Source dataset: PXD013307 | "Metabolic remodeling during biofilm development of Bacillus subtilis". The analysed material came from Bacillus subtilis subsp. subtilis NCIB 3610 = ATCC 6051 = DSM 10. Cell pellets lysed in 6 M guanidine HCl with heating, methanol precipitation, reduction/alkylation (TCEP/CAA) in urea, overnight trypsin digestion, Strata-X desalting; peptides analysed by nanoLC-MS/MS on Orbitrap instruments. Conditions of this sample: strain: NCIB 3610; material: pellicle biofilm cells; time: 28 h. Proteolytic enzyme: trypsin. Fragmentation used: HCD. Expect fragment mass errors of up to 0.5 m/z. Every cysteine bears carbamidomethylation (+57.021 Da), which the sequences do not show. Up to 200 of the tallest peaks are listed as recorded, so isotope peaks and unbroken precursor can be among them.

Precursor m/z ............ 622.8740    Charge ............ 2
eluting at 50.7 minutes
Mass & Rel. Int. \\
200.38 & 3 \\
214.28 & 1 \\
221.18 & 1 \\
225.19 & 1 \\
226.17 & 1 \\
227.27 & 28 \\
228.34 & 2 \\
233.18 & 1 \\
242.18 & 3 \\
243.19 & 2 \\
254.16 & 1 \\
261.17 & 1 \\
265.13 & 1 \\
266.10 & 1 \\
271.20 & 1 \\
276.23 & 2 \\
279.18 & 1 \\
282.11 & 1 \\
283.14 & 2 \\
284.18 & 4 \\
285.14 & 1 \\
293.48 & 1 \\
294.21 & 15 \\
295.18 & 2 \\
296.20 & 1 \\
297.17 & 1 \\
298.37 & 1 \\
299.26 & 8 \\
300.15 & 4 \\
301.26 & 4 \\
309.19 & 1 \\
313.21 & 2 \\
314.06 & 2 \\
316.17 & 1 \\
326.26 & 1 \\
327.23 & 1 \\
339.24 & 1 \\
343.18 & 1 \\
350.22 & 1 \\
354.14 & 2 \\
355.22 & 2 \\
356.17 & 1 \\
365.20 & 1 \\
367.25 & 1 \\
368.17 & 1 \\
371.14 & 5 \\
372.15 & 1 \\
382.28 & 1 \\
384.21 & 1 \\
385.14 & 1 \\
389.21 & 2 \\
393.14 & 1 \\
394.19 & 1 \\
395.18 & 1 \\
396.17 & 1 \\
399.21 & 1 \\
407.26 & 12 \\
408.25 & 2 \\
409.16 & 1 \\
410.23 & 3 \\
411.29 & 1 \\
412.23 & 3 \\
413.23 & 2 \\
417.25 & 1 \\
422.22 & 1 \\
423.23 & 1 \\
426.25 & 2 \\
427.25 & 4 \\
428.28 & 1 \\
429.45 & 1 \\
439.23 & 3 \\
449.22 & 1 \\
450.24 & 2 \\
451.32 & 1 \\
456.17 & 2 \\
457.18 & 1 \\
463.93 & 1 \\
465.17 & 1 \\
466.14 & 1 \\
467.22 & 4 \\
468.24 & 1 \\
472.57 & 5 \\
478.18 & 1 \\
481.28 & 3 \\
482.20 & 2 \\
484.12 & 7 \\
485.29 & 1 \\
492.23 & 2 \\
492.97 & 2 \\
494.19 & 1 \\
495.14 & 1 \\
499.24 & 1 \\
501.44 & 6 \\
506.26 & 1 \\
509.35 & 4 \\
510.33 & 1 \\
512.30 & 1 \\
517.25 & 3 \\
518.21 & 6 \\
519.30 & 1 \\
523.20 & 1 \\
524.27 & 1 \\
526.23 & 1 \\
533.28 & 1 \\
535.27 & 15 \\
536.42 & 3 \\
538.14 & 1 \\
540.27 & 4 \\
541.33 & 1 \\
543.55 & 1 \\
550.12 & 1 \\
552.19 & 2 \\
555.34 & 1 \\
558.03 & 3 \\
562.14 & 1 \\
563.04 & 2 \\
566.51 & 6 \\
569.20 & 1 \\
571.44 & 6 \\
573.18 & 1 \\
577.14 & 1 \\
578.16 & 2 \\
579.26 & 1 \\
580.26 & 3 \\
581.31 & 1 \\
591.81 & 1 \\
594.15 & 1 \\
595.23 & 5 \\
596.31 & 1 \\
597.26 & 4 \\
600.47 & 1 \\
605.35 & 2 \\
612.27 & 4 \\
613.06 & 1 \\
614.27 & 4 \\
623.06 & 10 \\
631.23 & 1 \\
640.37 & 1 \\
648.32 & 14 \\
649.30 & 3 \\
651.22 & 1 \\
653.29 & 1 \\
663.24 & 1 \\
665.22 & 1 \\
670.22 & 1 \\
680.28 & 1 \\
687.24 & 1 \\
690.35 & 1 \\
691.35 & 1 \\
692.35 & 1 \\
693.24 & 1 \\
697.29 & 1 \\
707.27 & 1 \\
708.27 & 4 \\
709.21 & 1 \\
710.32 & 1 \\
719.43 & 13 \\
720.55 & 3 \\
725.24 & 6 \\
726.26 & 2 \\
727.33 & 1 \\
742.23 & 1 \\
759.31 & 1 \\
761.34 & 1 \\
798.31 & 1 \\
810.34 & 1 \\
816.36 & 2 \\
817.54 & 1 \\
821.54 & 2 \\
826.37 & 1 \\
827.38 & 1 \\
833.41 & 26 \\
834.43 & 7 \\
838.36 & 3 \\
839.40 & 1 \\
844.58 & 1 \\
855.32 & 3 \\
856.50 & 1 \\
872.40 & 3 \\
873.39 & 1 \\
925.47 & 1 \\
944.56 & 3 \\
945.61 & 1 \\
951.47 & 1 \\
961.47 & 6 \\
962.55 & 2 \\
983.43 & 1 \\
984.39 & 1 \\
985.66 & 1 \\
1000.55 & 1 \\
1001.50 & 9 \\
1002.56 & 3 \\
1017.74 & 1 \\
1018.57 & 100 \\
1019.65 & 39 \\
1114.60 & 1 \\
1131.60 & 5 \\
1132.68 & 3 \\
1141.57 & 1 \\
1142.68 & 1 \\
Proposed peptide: LIGQNALQLFK
Estimated confidence: firm, 99%
Mods: none
Chemical formula: C58H97N15O15
Calculated monoisotopic mass: 1243.7289 Da
Mass error: +3.7 ppm
Matched intensity: 55%
Precursor neutral mass: 1243.733 Da
Interpreted peaks: y2 at 294.21; y3 at 407.26; y4 at 535.27; y5 at 648.32; y6 at 719.43; y7 at 833.41; y8 at 961.47; y8 2+ at 481.28; y9 at 1018.57; y10 at 1131.60; b2 at 227.27; b3 at 284.18; b4 at 412.23; b6 at 597.26; b8 at 838.36; y4-H2O at 517.25; y8-NH3 at 944.56; y9-NH3 at 1001.50; b6-NH3 at 580.26; y3 13C at 408.25; y4 13C at 536.42; b6-NH3 13C at 581.31; y5 13C at 649.30; y6 13C at 720.55; y7 13C at 834.43; b8 13C at 839.40; y8-NH3 13C at 945.61; y8 13C at 962.55; y9-NH3 13C at 1002.56; y9 13C at 1019.65; y10 13C at 1132.68